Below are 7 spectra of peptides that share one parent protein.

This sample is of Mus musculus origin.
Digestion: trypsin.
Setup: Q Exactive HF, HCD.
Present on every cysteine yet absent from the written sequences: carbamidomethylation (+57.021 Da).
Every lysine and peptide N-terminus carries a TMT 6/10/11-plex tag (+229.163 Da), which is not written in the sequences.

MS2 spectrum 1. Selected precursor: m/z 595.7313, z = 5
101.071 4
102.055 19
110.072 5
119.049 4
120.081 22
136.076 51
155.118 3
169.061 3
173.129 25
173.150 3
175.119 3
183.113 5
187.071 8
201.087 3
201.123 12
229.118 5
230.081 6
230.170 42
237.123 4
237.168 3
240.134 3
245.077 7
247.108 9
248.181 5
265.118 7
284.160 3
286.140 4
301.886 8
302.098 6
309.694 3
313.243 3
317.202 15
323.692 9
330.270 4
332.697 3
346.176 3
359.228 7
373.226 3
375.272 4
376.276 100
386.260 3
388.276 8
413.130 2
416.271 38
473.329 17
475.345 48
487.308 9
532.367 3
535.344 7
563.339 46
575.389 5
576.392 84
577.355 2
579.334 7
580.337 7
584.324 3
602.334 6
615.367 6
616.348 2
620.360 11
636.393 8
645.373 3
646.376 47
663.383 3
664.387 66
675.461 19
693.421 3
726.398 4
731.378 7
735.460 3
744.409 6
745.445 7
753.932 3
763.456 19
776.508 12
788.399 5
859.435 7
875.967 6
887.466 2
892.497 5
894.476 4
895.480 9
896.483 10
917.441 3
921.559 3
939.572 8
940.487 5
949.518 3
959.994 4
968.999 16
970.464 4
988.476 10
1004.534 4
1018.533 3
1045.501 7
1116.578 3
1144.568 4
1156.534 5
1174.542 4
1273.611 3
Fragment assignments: 376.28 y1, 475.35 y2, 576.39 y3, 675.46 y4, 776.51 y5, 939.57 y6, 317.20 b1, 416.27 b2, 563.34 b3, 664.39 b4, 763.46 b5, 892.50 b6, 949.52 b7, 753.93 b10 2+, 875.97 b12 2+, 940.49 b13 2+, 969.00 b14 2+, 1018.53 b15 2+, 921.56 y6-H2O, 646.38 b4-H2O, 745.45 b5-H2O, 959.99 b14-H2O 2+, 388.28 a2, 535.34 a3, 636.39 a4, 735.46 a5, 744.41 p 4+, 169.06 internal EG-H2O, 173.13 internal TV-CO, 183.11 internal TV-H2O, 187.07 internal EG, 201.09 internal AE, 201.12 internal TV, 229.12 internal VE, 237.12 internal YT-CO, 245.08 internal ED, 247.11 internal YT-H2O, 265.12 internal YT, 286.14 internal VEG, 302.10 internal DEG, 487.31 internal EK, 584.32 internal KED-H2O, 602.33 internal KED, 615.37 internal GAEK, 616.35 internal EKE, 731.38 internal EKED, 102.06 immonium E, 120.08 immonium F, 136.08 immonium Y, 230.17 cleaved tag
Rank 1: SVFTVEGAEKEDEGVYTVTVK [99%]

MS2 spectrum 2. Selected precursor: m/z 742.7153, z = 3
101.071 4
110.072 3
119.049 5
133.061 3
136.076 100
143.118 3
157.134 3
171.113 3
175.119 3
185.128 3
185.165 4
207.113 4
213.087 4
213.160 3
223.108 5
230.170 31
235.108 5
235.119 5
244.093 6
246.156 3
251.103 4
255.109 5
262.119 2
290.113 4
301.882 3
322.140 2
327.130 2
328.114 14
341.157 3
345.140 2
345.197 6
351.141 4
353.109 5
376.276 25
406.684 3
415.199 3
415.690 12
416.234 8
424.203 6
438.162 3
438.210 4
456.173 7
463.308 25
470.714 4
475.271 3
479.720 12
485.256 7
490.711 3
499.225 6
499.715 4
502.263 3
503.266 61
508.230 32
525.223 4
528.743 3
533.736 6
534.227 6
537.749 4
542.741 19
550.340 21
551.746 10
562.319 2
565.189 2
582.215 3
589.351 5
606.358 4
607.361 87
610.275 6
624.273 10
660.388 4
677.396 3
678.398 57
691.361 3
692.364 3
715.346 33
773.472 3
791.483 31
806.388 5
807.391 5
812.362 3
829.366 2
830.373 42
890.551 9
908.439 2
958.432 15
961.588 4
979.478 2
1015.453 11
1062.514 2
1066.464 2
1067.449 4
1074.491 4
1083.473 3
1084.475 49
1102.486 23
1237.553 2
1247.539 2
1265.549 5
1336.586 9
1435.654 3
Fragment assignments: 376.28 y1, 463.31 y2, 550.34 y3, 607.36 y4, 678.40 y5, 791.48 y6, 890.55 y7, 961.59 y8, 345.20 b1, 416.23 b2, 503.27 b3, 715.35 b5, 830.37 b6, 958.43 b7, 1015.45 b8, 1102.49 b9, 1265.55 b10, 1336.59 b11, 1435.65 b12, 589.35 y4-H2O, 660.39 y5-H2O, 773.47 y6-H2O, 485.26 b3-H2O, 812.36 b6-H2O, 1084.48 b9-H2O, 1247.54 b10-H2O, 475.27 a3, 1074.49 a9, 1237.55 a10, 143.12 internal AV-CO, 157.13 internal IA-CO, 171.11 internal AV, 185.13 internal IA, 185.17 internal VI-CO, 207.11 internal YA-CO, 213.09 internal PD, 213.16 internal VI, 223.11 internal SY-CO, 235.11 internal YA, 244.09 internal DQ, 251.10 internal SY, 322.14 internal SYA, 328.11 internal PDD, 456.17 internal PDDQ, 101.07 immonium Q, 136.08 immonium Y, 230.17 cleaved tag
Rank 1: DASPDDQGSYAVIAGSSK [99%]

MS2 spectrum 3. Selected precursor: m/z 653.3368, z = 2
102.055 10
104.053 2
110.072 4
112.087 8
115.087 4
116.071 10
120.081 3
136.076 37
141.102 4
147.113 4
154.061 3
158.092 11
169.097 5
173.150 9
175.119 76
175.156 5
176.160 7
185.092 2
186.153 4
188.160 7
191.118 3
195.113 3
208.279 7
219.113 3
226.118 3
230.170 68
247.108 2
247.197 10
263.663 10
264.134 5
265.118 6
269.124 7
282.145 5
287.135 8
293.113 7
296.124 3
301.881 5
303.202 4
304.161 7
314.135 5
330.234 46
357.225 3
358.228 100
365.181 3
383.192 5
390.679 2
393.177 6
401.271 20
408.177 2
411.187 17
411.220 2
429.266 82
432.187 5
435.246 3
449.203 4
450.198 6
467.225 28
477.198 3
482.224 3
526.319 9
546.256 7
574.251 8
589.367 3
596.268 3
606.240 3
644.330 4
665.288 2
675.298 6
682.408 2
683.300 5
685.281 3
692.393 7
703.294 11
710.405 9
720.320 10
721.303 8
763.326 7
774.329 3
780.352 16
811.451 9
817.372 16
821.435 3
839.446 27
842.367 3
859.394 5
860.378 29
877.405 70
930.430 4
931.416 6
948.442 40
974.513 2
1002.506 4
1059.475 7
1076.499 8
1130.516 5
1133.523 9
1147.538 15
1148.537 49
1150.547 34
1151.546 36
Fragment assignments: 175.12 y1, 304.16 y2, 467.23 y3, 596.27 y4, 683.30 y5, 780.35 y6, 390.68 y6 2+, 877.41 y7, 948.44 y8, 358.23 b1, 429.27 b2, 526.32 b3, 710.41 b5, 839.45 b6, 1002.51 b7, 158.09 y1-NH3, 287.14 y2-NH3, 450.20 y3-NH3, 665.29 y5-H2O, 763.33 y6-NH3, 859.39 y7-H2O, 860.38 y7-NH3, 930.43 y8-H2O, 931.42 y8-NH3, 692.39 b5-H2O, 821.44 b6-H2O, 330.23 a1, 401.27 a2, 682.41 a5, 811.45 a6, 974.51 a7, 644.33 p-H2O 2+, 141.10 internal AP-CO, 169.10 internal AP, 185.09 internal PS, 195.11 internal PP, 264.13 internal PPS-H2O, 265.12 internal EY-CO, 282.15 internal PPS, 293.11 internal EY, 296.12 internal PSE-H2O, 314.14 internal PSE, 411.19 internal PPSE, 477.20 internal PSEY, 574.25 internal PPSEY, 606.24 internal PSEYE, 703.29 internal PPSEYE, 102.06 immonium E, 112.09 immonium R-NH3, 136.08 immonium Y, 230.17 cleaved tag
Rank 1: QAPPSEYER [99%]

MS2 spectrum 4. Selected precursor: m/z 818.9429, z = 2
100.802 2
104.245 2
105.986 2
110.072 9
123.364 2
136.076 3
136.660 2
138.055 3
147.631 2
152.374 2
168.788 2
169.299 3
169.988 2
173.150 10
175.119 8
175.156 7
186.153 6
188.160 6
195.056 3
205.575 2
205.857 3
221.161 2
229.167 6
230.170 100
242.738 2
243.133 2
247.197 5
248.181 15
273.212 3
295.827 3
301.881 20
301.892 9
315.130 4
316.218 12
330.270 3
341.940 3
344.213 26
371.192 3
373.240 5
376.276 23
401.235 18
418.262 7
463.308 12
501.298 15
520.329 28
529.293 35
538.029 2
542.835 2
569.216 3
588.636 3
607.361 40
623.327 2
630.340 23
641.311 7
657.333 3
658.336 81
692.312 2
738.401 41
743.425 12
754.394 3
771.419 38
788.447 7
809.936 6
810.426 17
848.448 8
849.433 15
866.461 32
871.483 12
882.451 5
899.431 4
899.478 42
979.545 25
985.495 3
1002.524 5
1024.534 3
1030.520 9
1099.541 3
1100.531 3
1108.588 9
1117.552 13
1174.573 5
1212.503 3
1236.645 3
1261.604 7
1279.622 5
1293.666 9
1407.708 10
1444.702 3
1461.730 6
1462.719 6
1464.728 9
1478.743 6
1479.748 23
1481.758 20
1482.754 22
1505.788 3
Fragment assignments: 376.28 y1, 463.31 y2, 520.33 y3, 607.36 y4, 738.40 y5, 866.46 y6, 979.55 y7, 1108.59 y8, 1236.65 y9, 1293.67 y10, 344.21 b1, 401.24 b2, 529.29 b3, 658.34 b4, 771.42 b5, 899.48 b6, 1030.52 b7, 1117.55 b8, 1174.57 b9, 1261.60 b10, 848.45 y6-H2O, 849.43 y6-NH3, 641.31 b4-NH3, 754.39 b5-NH3, 882.45 b6-NH3, 1099.54 b8-H2O, 1100.53 b8-NH3, 316.22 a1, 373.24 a2, 501.30 a3, 630.34 a4, 743.43 a5, 871.48 a6, 1002.52 a7, 809.94 p-H2O 2+, 810.43 p-NH3 2+, 243.13 internal EI, 315.13 internal GQE, 371.19 internal QEI, 230.17 cleaved tag
Rank 1: NGQEIQMSGSK [99%]

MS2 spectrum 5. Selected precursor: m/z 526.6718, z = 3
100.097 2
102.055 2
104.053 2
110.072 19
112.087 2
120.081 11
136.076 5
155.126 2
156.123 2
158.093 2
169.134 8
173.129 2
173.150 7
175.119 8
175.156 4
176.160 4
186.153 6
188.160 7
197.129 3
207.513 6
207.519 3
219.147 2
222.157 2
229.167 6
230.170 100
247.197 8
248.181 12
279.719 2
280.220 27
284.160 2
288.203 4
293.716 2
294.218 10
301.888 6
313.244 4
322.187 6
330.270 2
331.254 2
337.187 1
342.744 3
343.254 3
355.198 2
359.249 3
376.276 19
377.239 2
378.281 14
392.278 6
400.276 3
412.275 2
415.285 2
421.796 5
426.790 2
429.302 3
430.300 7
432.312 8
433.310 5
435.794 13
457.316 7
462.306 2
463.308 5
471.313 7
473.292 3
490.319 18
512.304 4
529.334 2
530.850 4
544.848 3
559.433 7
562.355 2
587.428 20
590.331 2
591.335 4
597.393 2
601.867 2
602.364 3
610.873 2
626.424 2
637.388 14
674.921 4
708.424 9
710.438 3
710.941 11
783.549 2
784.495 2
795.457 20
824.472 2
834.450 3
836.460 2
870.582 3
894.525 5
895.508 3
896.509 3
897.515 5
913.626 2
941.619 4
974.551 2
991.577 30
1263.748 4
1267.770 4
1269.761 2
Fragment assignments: 376.28 y1, 490.32 y2, 637.39 y3, 708.42 y4, 795.46 y5, 894.53 y6, 991.58 y7, 587.43 b1, 294.22 b1 2+, 342.74 b2 2+, 783.55 b3, 392.28 b3 2+, 870.58 b4, 435.79 b4 2+, 941.62 b5, 471.31 b5 2+, 544.85 b6 2+, 601.87 b7 2+, 359.25 y1-NH3, 473.29 y2-NH3, 974.55 y7-NH3, 426.79 b4-H2O 2+, 462.31 b5-H2O 2+, 559.43 a1, 913.63 a5, 284.16 internal PVS, 355.20 internal PVSA, 120.08 immonium F, 230.17 cleaved tag, 602.36 b7 2+ isotope
Rank 1: KPVSAFNK [99%]

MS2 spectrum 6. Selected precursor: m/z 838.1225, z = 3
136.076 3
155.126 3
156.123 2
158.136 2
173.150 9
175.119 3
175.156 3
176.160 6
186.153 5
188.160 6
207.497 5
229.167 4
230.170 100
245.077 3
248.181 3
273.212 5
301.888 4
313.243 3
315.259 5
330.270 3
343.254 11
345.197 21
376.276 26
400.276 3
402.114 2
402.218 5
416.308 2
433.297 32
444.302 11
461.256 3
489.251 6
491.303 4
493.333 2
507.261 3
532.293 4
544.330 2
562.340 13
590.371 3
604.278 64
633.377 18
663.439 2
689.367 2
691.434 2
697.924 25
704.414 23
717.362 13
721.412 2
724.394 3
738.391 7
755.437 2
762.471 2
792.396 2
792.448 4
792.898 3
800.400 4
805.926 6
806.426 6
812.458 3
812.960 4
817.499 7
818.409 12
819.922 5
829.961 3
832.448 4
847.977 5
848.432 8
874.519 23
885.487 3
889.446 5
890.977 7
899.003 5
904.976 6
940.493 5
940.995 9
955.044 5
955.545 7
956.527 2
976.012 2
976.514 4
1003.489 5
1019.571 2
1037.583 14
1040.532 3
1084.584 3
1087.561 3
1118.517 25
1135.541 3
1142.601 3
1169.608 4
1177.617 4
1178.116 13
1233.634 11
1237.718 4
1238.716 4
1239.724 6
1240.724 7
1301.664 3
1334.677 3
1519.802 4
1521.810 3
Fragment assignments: 376.28 y1, 433.30 y2, 562.34 y3, 633.38 y4, 704.41 y5, 817.50 y6, 874.52 y7, 1037.58 y8, 697.92 y9 2+, 755.44 y10 2+, 812.46 y11 2+, 847.98 y12 2+, 955.04 y14 2+, 1084.58 y17 2+, 345.20 b1, 402.22 b2, 489.25 b3, 604.28 b4, 717.36 b5, 818.41 b6, 889.45 b7, 1003.49 b8, 1118.52 b9, 738.39 b10 2+, 819.92 b11 2+, 848.43 b12 2+, 904.98 b13 2+, 940.49 b14 2+, 976.01 b15 2+, 1040.53 b16 2+, 544.33 y3-H2O, 1019.57 y8-H2O, 800.40 b6-H2O, 461.26 a3, 689.37 a5, 832.45 p-NH3 3+, 691.43 internal KYGL, 136.08 immonium Y, 230.17 cleaved tag, 812.96 y11 2+ isotope, 941.00 b14 2+ isotope, 955.55 y14 2+ isotope, 976.51 b15 2+ isotope
Rank 1: DGSDITANDKYGLAAEGK [99%]
Likely also present: LTPSQEAMVDK/2 at m/z 838.97, with 444.30 b2, 491.30 y2, 590.37 y3, 721.41 y4, 792.45 y5, 885.49 b6, 956.53 b7, 1087.56 b8, 1233.63 y9, 1301.66 b10, 1334.68 y10

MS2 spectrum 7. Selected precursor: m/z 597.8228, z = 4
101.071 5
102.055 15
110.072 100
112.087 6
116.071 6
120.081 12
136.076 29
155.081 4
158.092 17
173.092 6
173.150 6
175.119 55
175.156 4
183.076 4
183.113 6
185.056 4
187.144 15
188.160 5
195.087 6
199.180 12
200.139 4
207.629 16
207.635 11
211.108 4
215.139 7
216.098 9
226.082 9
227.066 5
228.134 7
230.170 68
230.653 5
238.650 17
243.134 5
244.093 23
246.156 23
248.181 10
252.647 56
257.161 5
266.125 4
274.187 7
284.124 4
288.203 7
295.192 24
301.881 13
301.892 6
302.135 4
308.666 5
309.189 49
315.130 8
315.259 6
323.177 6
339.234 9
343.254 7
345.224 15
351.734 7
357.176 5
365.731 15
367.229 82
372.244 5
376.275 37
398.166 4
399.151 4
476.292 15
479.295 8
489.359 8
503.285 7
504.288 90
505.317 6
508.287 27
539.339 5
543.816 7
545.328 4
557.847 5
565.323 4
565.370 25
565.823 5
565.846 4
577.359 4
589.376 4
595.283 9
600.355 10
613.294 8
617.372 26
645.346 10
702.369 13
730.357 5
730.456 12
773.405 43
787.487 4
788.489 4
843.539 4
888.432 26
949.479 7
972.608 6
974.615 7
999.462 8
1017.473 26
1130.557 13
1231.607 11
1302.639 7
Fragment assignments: 175.12 y1, 274.19 y2, 345.22 y3, 508.29 y4, 645.35 y5, 323.18 y5 2+, 702.37 y6, 773.41 y7, 888.43 y8, 1017.47 y9, 1130.56 y10, 1231.61 y11, 1302.64 y12, 367.23 b1, 504.29 b2, 252.65 b2 2+, 617.37 b3, 309.19 b3 2+, 730.46 b4, 365.73 b4 2+, 843.54 b5, 479.30 b6 2+, 543.82 b7 2+, 158.09 y1-NH3, 257.16 y2-NH3, 999.46 y9-H2O, 339.23 a1, 476.29 a2, 589.38 a3, 155.08 internal AT-H2O, 173.09 internal AT, 187.14 internal TL-CO, 195.09 internal GH, 200.14 internal IN-CO, 215.14 internal TL, 216.10 internal NE-CO, 226.08 internal NE-H2O, 228.13 internal IN, 243.13 internal LE, 244.09 internal NE, 266.13 internal AGH, 284.12 internal EAT-H2O, 302.14 internal EAT, 315.13 internal NEA, 357.18 internal INE, 102.06 immonium E, 110.07 immonium H, 112.09 immonium R-NH3, 136.08 immonium Y, 230.17 cleaved tag
Rank 1: HHLIINEATLEDAGHYAVR [99%]

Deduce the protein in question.
Myosin-binding protein C, cardiac-type (Mybpc3, O70468).

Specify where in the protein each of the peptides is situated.
KPVSAFNK (7-14), DGSDITANDKYGLAAEGK (45-62), DASPDDQGSYAVIAGSSK (70-87), QAPPSEYER (323-331), NGQEIQMSGSK (395-405), HHLIINEATLEDAGHYAVR (506-524), SVFTVEGAEKEDEGVYTVTVK (730-750).

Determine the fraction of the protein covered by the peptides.
Residue count: 104 covered of 1270 total (8%).